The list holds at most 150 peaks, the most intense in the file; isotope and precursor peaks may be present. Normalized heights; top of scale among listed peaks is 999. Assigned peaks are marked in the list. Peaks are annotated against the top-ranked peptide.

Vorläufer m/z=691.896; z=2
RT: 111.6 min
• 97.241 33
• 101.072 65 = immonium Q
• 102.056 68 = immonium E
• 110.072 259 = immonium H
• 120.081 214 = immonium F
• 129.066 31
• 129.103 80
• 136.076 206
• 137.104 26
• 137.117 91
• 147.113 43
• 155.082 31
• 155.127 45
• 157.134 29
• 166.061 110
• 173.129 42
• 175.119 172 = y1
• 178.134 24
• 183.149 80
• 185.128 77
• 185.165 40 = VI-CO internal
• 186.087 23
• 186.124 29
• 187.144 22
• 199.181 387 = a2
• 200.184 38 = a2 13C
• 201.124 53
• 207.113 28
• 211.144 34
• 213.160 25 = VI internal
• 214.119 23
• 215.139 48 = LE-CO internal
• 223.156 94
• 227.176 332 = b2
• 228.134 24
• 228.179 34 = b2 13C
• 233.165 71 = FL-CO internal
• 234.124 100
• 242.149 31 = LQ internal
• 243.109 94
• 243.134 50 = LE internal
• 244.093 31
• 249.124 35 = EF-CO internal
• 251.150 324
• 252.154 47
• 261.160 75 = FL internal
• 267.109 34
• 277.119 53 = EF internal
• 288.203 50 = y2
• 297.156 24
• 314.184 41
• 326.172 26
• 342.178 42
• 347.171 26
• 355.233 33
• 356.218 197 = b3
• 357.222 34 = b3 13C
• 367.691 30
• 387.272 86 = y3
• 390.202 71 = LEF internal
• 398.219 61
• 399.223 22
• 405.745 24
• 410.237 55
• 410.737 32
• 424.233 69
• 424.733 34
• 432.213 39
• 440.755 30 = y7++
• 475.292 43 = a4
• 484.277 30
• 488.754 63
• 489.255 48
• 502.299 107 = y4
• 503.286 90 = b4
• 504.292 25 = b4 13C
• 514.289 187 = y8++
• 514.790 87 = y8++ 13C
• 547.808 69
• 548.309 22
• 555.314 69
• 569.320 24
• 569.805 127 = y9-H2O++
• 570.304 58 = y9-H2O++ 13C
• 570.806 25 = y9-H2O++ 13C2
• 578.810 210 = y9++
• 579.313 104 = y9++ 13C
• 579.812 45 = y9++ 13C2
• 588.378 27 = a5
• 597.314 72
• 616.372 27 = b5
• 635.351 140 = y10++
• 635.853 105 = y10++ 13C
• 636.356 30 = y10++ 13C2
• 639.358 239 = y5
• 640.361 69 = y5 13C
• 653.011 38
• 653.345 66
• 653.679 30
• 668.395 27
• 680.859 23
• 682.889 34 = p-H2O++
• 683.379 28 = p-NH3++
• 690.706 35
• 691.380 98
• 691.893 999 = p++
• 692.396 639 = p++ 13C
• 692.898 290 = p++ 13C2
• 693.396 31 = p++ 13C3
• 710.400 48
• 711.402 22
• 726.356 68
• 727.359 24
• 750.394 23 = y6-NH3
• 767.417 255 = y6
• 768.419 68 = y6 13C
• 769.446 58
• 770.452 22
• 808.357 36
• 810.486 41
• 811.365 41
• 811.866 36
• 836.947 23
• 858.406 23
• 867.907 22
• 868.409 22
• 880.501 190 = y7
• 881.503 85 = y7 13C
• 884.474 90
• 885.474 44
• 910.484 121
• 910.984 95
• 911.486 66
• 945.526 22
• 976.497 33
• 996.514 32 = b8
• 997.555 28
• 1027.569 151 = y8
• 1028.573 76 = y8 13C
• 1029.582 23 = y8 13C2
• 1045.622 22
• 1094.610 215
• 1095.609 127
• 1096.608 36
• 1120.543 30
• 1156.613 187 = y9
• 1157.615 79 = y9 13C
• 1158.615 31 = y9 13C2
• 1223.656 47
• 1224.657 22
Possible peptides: {"LLEFLQHDVIR": "secure, 99%"}
Mods: none
Chemical formula: C64H103N17O17
Calculated mass: 1381.7718 Da
Bond coverage: 10 of 10
Source protein: Probable arginine--tRNA ligase, cytoplasmic (ArgRS, Q9VXN4)

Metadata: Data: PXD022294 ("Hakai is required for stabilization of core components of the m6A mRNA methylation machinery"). The biological source of the sample is Drosophila melanogaster. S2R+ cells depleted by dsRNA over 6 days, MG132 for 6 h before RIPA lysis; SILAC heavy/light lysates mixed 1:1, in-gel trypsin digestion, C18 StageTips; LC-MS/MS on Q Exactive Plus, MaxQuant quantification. Proteins were proteolysed with trypsin. Spectra from Q Exactive Plus, fragmentation method HCD.